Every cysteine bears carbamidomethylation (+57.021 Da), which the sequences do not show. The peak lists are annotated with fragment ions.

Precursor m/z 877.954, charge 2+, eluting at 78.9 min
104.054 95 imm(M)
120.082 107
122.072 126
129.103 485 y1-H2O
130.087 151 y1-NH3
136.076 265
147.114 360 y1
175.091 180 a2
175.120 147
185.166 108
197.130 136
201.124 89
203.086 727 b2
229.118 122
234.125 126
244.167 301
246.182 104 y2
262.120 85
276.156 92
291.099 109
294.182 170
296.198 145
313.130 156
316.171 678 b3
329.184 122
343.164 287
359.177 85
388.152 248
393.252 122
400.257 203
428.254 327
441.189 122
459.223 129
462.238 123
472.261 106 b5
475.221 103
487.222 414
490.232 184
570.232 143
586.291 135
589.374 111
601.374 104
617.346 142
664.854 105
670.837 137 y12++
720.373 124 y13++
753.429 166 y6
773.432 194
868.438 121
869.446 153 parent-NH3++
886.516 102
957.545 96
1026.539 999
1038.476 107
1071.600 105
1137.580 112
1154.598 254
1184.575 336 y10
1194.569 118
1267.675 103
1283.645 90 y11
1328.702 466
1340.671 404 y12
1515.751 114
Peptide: MALVGVGCVDHQELVK
Estimated confidence: 99%
Lower-ranked matches: none found
Modified residues: only the fixed ones; Matched intensity: 34%; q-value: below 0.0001; From protein: mitochondrial processing peptidase (MAS1, A0A1D8PCY8); Neutral mass: 1753.893 Da

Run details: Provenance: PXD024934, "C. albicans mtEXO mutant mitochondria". The origin of the sample is Candida albicans. Conditions of this sample: material: isolated mitochondria; extract: FASP trypsin digest. Proteins were digested with trypsin. Mass spectrometer LTQ Orbitrap Elite, fragmentation HCD.